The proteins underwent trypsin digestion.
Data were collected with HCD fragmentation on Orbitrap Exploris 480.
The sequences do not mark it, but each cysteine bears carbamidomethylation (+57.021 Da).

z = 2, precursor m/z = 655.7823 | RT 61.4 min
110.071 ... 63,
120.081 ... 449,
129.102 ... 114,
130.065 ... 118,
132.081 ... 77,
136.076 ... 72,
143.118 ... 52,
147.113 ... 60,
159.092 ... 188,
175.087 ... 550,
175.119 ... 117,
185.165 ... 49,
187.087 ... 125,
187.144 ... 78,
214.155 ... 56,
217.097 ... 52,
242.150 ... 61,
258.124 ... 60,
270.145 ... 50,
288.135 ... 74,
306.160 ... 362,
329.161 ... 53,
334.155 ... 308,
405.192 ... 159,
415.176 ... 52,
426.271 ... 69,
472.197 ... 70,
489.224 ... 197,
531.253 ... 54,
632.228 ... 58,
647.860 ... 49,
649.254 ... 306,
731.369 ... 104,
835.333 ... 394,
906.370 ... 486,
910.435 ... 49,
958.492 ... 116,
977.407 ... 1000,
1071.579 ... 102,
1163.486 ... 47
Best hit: FWAAWCGPCR
Certainty: high
Competing matches: none found
Modified residues: only the fixed ones | Calculated monoisotopic mass: 1309.5485 Da | Intensity explained: 66% | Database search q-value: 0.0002 | Protein: Thioredoxin (trxA, A0A857DJF5) | Position in protein: 29-38 | Protein's organism: Dehalobacter restrictus
Peak assignments: 120.081 -> Imm-F; 159.092 -> Imm-W; 175.119 -> y1; 258.124 -> int. WA; 306.160 -> a2; 329.161 -> int. WAA; 334.155 -> b2; 405.192 -> b3; 415.176 -> y3-NH3; 472.197 -> y4-NH3; 489.224 -> y4; 632.228 -> y5-NH3; 649.254 -> y5; 835.333 -> y6; 906.370 -> y7; 977.407 -> y8; 1163.486 -> y9